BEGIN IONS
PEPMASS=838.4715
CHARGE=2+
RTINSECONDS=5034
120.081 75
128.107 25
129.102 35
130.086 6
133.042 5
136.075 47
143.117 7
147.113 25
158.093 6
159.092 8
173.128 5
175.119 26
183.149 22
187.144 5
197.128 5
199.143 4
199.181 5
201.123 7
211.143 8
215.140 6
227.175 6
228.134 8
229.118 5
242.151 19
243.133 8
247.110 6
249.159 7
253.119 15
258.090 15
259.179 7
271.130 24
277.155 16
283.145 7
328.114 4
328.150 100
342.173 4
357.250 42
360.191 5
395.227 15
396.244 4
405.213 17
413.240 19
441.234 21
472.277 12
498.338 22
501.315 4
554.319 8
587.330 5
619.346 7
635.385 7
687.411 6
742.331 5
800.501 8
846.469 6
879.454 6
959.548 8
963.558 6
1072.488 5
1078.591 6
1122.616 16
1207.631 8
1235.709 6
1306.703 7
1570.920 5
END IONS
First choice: (+42.01)-IDGILYLQVFDPIK (very likely)
PTMs: acetylation on the N-terminus | Molecular formula: C81H126N16O22 | Calculated mass: 1674.9233 Da | Error: +3.1 ppm | Intensity explained: 71% | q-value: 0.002 | Protein match: SPFH domain/Band 7 family protein (TDE_0704, Q73PU2) | Protein positions: 89-102
Peak labels: 120.081 -> immonium F; 128.107 -> a1+; 129.102 -> y1-H2O+; 130.086 -> y1-NH3+; 136.075 -> immonium Y; 147.113 -> y1+; 183.149 -> internal PI-CO; 199.181 -> internal IL-CO; 211.143 -> internal PI; 227.175 -> internal IL; 228.134 -> internal QV; 242.151 -> internal LQ; 243.133 -> a2+; 249.159 -> internal LY-CO; 253.119 -> b2-H2O+; 271.130 -> b2+; 277.155 -> internal LY; 328.150 -> b3+; 357.250 -> y3+; 405.213 -> internal YLQ; 413.240 -> a4+; 441.234 -> b4+; 472.277 -> y4+; 554.319 -> b5+; 619.346 -> y5+; 846.469 -> y7+; 959.548 -> y8+; 1122.616 -> y9+; 1235.709 -> y10+

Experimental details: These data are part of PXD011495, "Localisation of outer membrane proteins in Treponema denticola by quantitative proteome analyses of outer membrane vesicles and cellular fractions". Sampled organism(s): Treponema denticola ATCC 35405. Experimental condition: strain: ATCC 35405. For digestion, trypsin was used. Spectra were acquired on Q Exactive.